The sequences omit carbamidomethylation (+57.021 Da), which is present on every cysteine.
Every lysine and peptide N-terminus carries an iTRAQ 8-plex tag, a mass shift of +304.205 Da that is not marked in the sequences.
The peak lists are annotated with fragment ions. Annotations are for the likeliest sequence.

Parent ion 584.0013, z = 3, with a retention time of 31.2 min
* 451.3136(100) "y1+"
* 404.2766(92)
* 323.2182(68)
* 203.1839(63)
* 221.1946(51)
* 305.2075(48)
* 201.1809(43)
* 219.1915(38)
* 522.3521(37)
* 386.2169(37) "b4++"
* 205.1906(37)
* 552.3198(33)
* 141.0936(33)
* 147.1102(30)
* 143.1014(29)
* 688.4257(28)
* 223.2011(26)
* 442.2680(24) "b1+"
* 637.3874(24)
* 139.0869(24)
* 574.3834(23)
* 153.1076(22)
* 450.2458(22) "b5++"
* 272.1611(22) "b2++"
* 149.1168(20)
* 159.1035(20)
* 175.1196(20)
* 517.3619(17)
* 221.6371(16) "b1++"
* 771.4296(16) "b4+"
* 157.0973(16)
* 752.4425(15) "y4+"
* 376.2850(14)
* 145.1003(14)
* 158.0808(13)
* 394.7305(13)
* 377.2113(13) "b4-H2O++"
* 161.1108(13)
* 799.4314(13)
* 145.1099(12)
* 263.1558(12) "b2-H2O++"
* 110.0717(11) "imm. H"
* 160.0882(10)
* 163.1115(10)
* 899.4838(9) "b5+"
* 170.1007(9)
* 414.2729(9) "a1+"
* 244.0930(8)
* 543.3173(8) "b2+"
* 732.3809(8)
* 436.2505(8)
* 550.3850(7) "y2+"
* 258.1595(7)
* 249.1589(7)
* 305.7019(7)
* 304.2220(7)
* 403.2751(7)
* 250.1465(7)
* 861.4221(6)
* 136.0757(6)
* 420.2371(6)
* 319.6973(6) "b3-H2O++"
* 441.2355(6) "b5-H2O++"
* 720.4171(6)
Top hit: HTLN(+0.98)QVDSVK
Estimated confidence: 0.98
Other possibilities: n/a
Modifications: deamidation on N4
Theoretical neutral mass: 1748.9882 Da
Intensity explained: 24%
Bonds covered: 7 of 9
Precursor neutral mass: 1748.982 Da

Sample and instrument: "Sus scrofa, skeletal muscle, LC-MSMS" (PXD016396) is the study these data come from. The sample is from Sus scrofa domesticus. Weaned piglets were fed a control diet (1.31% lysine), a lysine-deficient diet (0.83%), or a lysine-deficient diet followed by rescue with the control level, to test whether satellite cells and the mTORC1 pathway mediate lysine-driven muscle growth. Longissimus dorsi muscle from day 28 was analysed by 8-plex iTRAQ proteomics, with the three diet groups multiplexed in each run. Recorded for this sample: run type: fraction series; strain: Duroc x Landrace x Large White crossbred; material: longissimus dorsi skeletal muscle; multiplexed diets: control (1.31% lysine), lysine deficiency (0.83% lysine), lysine rescue, pooled reference; fraction: 8. The proteins underwent trypsin digestion. For these measurements the instrument was Orbitrap Fusion and fragmentation was done by HCD.